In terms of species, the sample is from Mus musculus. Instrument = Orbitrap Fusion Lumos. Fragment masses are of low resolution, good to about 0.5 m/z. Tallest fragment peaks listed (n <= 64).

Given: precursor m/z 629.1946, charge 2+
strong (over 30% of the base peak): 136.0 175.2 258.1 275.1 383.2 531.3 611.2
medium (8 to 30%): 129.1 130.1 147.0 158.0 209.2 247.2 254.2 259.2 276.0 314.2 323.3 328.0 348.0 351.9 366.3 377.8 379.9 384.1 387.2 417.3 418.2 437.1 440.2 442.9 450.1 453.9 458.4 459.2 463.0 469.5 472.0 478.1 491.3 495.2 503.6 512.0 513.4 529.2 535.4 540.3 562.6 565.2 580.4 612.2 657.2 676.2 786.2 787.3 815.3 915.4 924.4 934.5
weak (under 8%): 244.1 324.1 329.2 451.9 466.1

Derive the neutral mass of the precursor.
Using (m/z − 1.00728) × 2, the mass is 1256.375 Da.

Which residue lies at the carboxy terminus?
Residue: lysine (K).

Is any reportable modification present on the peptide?
Modified: yes (phosphorylation on S3 and phosphorylation on S5).

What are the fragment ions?
147.0 = y1 +K | 275.1 = b2 +HH | 129.1 = y1-18 | 459.2 = b4-98 | 247.2 = a2 | 580.4 = parent-98^2+

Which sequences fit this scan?
HHS(ph)DS(ph)EEEK (confidence 99%)

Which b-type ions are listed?
b2.

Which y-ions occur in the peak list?
y1.